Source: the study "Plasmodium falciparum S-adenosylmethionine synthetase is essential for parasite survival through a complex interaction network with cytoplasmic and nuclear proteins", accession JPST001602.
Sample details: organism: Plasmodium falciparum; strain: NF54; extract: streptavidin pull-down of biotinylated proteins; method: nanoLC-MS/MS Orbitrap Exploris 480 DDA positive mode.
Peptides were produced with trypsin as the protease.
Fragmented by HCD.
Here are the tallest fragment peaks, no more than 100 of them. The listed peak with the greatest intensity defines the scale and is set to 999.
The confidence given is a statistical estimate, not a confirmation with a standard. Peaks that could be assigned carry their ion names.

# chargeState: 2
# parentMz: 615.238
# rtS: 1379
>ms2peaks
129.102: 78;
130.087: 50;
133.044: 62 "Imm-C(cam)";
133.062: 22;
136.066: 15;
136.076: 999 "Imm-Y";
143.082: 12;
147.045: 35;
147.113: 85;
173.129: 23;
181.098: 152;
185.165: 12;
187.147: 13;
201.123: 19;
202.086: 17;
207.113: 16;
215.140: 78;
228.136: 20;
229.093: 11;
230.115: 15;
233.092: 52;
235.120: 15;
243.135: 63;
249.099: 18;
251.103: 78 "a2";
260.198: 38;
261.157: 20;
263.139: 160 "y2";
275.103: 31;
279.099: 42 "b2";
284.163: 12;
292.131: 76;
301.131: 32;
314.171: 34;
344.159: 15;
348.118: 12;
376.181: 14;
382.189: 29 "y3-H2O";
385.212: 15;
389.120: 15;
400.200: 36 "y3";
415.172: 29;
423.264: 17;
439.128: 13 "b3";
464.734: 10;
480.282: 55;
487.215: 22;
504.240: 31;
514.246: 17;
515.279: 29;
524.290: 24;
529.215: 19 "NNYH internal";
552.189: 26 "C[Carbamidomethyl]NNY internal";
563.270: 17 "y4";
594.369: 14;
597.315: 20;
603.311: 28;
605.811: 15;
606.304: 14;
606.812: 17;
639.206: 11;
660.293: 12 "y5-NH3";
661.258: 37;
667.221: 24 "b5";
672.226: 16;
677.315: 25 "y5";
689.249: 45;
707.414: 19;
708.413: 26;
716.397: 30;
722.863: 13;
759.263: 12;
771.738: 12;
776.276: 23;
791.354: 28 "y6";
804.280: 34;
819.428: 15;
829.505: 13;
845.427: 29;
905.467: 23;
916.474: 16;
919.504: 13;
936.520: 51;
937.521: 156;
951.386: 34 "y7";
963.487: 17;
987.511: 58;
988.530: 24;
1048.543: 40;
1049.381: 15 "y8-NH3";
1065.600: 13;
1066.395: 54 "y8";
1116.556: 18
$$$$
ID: YDC[Carbamidomethyl]NNYHPF (prob. 0.95)
Chemical formula: C55H68N14O17S; Calculated mass: 1228.4608 Da; Explained intensity: 43%; Backbone bonds with an ion: 7 of 8; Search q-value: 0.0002; Precursor neutral mass: 1228.461 Da; Order not fixed by the main ion series: P8-F9